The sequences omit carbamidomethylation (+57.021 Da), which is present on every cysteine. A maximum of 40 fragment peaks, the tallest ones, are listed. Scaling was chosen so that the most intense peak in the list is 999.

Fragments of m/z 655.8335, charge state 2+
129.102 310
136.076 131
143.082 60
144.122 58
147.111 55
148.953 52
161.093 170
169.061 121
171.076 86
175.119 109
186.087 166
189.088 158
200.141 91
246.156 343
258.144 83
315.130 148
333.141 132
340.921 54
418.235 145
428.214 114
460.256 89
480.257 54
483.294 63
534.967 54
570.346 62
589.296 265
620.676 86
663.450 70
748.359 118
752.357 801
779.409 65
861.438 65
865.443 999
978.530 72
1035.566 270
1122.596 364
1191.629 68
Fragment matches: y1 +R = 175.119 | y2 +A = 246.156 | y4 +VD = 460.256 | y5 +E = 589.296 | y6 +Y = 752.357 | y7 +L = 865.443 | y8 +I = 978.530 | y9 +G = 1035.566 | y10 +S = 1122.596 | b2 +TS = 189.088 | b4 +SG = 333.141 | b2-H2O = 171.076 | b4-H2O = 315.130 | b5-H2O = 428.214 | a2 = 161.093 | int. SGI = 258.144 | Imm-Y = 136.076
Putative peptide: TSSGILYEVDAR
Match confidence: 0.99
Elemental formula: C56H91N15O21; Precursor error: +0.8 ppm; Bond coverage: 9 of 11; Measured neutral mass: 1309.652 Da

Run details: Digested with trypsin. The mass spectrometer used was LTQ Orbitrap Elite, with HCD as the fragmentation method.